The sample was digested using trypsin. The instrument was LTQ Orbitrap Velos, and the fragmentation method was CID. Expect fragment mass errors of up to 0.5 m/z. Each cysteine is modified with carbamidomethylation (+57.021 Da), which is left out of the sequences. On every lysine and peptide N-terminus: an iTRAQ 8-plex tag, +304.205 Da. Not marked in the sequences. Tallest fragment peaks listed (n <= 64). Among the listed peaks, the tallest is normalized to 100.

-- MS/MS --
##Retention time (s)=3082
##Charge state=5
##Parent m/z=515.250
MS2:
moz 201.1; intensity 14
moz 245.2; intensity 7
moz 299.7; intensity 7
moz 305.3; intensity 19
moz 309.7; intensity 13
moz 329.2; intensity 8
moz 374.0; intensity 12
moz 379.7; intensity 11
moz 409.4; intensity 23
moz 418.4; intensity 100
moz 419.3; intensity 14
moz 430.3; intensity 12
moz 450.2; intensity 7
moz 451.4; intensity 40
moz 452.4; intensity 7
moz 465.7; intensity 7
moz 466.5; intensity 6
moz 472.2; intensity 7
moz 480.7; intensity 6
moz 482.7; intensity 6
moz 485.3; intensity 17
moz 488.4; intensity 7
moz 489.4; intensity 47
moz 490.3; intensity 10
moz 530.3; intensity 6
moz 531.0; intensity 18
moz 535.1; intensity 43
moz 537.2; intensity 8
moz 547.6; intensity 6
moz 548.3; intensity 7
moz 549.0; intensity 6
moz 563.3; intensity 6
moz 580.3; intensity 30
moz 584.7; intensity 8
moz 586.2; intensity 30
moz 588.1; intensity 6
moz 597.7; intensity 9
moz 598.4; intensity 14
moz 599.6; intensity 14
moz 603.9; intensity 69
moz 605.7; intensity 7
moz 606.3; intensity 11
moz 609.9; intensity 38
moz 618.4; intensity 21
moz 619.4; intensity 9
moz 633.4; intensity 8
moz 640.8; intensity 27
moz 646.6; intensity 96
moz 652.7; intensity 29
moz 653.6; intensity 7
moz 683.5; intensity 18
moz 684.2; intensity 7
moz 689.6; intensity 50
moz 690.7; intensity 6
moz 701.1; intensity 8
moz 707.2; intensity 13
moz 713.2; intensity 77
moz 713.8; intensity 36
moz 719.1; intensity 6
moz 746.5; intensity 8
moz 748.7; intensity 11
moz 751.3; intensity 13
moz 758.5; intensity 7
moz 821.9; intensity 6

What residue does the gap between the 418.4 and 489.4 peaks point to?
Taking the difference yields 71.0, in agreement with alanine (A), residue mass 71.0.

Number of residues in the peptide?
16 residues long.

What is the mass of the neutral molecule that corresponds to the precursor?
2571.214 Da. Working: subtract the proton mass 1.00728 from the m/z, then multiply by 5.

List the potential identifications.
LAEQAERYDDM(ox)ATCM(ox)K (confidence 0.99)

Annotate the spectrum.
* 299.7 = y2++
* 374.0 = b4++
* 379.7 = y3++
* 418.4 = b1+
* 419.3 = b1+ isotope
* 430.3 = y4++
* 451.4 = y1+
* 452.4 = y1+ isotope
* 489.4 = b2+
* 490.3 = b2+ isotope
* 586.2 = y11+++
* 598.4 = y2+
* 609.9 = y12+++
* 618.4 = b3+
* 619.4 = b3+ isotope
* 633.4 = b8++
* 746.5 = b4+
* 748.7 = b10++
* 758.5 = y3+
* 821.9 = b11++

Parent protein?
14-3-3 protein theta (Ywhaq, P68255, Rattus norvegicus), residues 12 to 27.

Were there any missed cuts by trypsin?
Missed sites: 1, after R7.